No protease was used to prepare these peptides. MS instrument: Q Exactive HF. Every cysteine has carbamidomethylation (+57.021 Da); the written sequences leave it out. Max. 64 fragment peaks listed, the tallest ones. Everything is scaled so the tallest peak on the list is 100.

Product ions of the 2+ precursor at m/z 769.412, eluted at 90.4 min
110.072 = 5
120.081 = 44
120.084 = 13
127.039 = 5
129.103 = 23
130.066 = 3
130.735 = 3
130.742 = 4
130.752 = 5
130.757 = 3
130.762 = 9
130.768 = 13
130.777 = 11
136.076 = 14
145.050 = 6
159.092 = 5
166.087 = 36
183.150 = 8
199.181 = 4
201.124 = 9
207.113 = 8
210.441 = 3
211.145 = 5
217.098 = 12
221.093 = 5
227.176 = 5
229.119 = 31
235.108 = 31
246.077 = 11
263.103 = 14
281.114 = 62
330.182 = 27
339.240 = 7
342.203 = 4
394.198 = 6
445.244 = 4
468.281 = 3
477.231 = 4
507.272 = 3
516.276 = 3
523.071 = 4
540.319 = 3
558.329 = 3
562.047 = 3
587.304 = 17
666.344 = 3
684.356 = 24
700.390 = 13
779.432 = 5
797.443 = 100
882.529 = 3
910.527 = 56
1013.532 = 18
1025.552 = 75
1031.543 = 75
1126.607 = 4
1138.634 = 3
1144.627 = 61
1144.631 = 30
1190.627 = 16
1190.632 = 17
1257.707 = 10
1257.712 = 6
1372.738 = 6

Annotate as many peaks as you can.
166.087,y1 +F
281.114,y2 +D
394.198,y3 +I
1190.632,y10
235.108,b2 +FS
445.244,b4 +LP
558.329,b5 +I
1031.543,b9
516.276,b9(2+)
1144.627,b10 +I
1257.707,b11 +I
1372.738,b12 +D
263.103,y2-H2O
587.304,y10-NH3(2+)
217.098,b2-H2O
330.182,b3-H2O
540.319,b5-H2O
1013.532,b9-H2O
1126.607,b10-H2O
207.113,a2
183.150,int. LP-CO
199.181,int. II-CO
201.124,int. SL
211.145,int. LP
227.176,int. II
229.119,int. ID
339.240,int. PIK
342.203,int. IID
468.281,int. PIKE
684.356,int. PIKESE
120.081,F immonium

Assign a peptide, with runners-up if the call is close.
1. FSLPIKESEIIDF - near certain

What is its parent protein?
Small ribosomal subunit protein uS5 (RPS2, P15880), residues 84 to 96.

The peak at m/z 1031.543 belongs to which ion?
The peak at m/z 1031.543 is b9: the first 9 residues (FSLPIKESE), charge 1+.